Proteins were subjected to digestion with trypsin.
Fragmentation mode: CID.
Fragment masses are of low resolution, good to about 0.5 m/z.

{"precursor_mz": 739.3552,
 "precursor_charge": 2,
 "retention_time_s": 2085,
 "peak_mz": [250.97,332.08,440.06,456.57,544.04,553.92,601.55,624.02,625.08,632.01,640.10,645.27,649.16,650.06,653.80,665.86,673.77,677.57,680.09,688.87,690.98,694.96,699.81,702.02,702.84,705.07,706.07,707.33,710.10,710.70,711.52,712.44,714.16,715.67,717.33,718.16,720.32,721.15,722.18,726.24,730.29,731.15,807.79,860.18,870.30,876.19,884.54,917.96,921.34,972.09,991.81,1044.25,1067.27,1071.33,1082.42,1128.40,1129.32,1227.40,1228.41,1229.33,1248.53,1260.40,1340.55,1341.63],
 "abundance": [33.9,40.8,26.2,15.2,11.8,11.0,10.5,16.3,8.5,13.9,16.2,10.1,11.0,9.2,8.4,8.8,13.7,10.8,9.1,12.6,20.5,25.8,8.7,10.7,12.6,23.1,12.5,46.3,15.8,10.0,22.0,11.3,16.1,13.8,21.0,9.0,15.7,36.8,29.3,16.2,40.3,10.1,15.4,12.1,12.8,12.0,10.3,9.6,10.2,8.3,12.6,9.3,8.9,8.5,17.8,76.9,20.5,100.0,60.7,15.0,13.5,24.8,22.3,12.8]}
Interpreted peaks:
* 1071.33 = y9
* 1128.40 = y10 +G
* 1227.40 = y11 +V
* 1340.55 = y12 +L
* 250.97 = b2 +HL
* 1260.40 = b11
* 332.08 = b3-18
* 730.29 = parent-18^2+
* 1129.32 = y10 isotope
* 1228.41 = y11 isotope
* 1341.63 = y12 isotope
Leading candidate: HLVGVCYTEEEAK
ID confidence: 0.99
Modifications: none; Formula: C64H100N16O22S; Monoisotopic mass: 1476.6919 Da; Explained intensity: 36%; Bond coverage: 5 of 12; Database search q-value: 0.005; Precursor neutral mass: 1476.696 Da; Order not shown by the fragments: V5-E11, A12-K13